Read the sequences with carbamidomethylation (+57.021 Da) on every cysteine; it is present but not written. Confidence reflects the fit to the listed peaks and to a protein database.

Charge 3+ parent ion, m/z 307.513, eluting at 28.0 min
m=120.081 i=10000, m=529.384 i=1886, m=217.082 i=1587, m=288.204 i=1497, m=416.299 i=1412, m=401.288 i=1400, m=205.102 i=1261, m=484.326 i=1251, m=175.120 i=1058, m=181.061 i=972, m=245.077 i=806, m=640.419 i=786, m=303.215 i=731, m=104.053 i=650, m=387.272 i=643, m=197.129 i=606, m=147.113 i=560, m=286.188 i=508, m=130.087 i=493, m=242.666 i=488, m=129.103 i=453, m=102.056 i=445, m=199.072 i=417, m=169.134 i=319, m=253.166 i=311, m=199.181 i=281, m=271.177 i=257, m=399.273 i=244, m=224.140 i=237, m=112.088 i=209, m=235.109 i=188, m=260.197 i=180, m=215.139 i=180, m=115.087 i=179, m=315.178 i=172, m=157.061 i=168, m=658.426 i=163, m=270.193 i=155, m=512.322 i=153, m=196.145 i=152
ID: FDELIRK
Estimated probability: 99%
Other possibilities: none
Elemental formula: C42H69N11O12; Theoretical neutral mass: 919.5127 Da; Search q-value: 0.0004; Source protein: Solute-binding protein family 5 domain-containing protein (HMPREF9195_01266, A0AA87NS15); Protein positions: 462-468; Measured neutral mass: 919.517 Da
Fragment assignments: 147.113 is y1+, 303.215 is y2+, 416.299 is y3+, 529.384 is y4+, 658.426 is y5+, 129.103 is y1-H2O+, 130.087 is y1-NH3+, 286.188 is y2-NH3+, 399.273 is y3-NH3+, 640.419 is y5-H2O+, 235.109 is a2+, 217.082 is int DE-CO, 245.077 is int DE, 270.193 is int IR, 512.322 is int ELIR, 102.056 is E immonium, 112.088 is R-NH3 immonium, 120.081 is F immonium

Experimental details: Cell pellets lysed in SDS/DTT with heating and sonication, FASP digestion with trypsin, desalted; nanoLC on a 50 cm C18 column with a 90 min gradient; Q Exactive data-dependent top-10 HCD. Sample conditions: material: cell pellet. Protease: trypsin. Instrument: Q Exactive.